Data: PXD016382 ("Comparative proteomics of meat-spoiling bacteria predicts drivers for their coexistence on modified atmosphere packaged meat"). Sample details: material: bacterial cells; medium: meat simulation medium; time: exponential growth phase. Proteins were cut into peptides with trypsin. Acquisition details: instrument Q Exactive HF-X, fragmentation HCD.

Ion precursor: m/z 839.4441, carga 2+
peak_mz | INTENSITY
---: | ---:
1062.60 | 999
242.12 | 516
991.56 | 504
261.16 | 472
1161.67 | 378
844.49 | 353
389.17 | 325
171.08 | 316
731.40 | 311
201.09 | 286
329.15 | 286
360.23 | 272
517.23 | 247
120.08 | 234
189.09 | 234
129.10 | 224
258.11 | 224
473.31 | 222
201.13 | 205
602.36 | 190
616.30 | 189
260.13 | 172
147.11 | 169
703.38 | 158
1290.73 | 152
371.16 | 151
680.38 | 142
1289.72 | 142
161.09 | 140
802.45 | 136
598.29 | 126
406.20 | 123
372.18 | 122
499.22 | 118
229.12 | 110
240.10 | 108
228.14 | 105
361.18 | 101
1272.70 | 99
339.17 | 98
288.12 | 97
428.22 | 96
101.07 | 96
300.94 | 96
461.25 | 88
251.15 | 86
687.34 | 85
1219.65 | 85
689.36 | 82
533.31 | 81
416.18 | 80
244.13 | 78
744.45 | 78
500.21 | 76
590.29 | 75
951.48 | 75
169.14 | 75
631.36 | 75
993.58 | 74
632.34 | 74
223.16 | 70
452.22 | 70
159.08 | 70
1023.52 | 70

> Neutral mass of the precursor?
In daltons, 1676.874, from (m/z − 1.00728) × 2.

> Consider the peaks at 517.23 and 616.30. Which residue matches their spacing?
Between the peaks lies a gap of 99.07, matching valine (V), for which the residue mass is 99.07.

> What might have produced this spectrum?
TSAEQVAFLEELVNK
How sure: 90%

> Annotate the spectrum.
[(147.11, "y(1) +K"), (261.16, "y(2) +N"), (360.23, "y(3) +V"), (473.31, "y(4) +L"), (602.36, "y(5) +E"), (731.40, "y(6) +E"), (844.49, "y(7) +L"), (991.56, "y(8) +F"), (1062.60, "y(9) +A"), (1161.67, "y(10) +V"), (1289.72, "y(11) +Q"), (189.09, "b(2) +TS"), (260.13, "b(3) +A"), (389.17, "b(4) +E"), (517.23, "b(5) +Q"), (616.30, "b(6) +V"), (687.34, "b(7) +A"), (129.10, "y(1)-H2O"), (244.13, "y(2)-NH3"), (1272.70, "y(11)-NH3"), (171.08, "b(2)-H2O"), (242.12, "b(3)-H2O"), (371.16, "b(4)-H2O"), (499.22, "b(5)-H2O"), (500.21, "b(5)-NH3"), (598.29, "b(6)-H2O"), (161.09, "a(2)"), (361.18, "a(4)"), (159.08, "internal SA"), (201.09, "internal AE"), (228.14, "internal QV"), (240.10, "internal EQ-H2O"), (258.11, "internal EQ"), (288.12, "internal SAE"), (329.15, "internal AEQ"), (372.18, "internal LEE"), (416.18, "internal SAEQ"), (428.22, "internal AEQV"), (461.25, "internal AFLE"), (101.07, "Q immonium"), (120.08, "F immonium"), (1290.73, "y(11) M+1")]

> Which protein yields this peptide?
Enolase (eno, A0AAW9JYH5, Carnobacterium maltaromaticum), residues 268 to 282.

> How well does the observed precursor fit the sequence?
Theory gives m/z 839.4383; the error is then +6.9 ppm.